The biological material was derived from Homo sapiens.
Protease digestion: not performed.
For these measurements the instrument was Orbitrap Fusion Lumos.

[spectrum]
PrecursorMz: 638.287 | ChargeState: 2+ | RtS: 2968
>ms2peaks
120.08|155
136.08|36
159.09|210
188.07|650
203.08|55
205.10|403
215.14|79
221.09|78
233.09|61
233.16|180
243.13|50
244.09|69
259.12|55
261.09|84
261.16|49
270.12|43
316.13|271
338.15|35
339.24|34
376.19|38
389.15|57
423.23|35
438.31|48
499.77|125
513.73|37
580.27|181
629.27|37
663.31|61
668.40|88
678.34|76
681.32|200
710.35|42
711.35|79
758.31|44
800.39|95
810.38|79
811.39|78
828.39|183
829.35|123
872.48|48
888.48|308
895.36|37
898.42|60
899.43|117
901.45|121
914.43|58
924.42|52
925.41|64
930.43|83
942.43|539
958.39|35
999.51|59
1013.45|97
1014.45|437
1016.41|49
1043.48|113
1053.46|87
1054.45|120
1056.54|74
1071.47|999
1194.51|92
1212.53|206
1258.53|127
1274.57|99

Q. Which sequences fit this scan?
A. LEAHETFNEW, almost certain

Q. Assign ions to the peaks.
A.
205.10 y1
243.13 b2
580.27 b5
681.32 b6
828.39 b7
942.43 b8
1071.47 b9
316.13 y2-H2O
1016.41 y8-NH3
663.31 b6-H2O
810.38 b7-H2O
924.42 b8-H2O
925.41 b8-NH3
1053.46 b9-H2O
1054.45 b9-NH3
215.14 a2
800.39 a7
914.43 a8
1043.48 a9
629.27 prec-H2O^2
244.09 internal NE
338.15 internal EAH
120.08 imm(F)
159.09 imm(W)
Probable co-eluting peptide: FLDSTGSRLDY, charge 2, m/z 637.31; its peaks: b2 261.16, b3 376.19, y6 710.35, y7 811.39, y8 898.42, y9 1013.45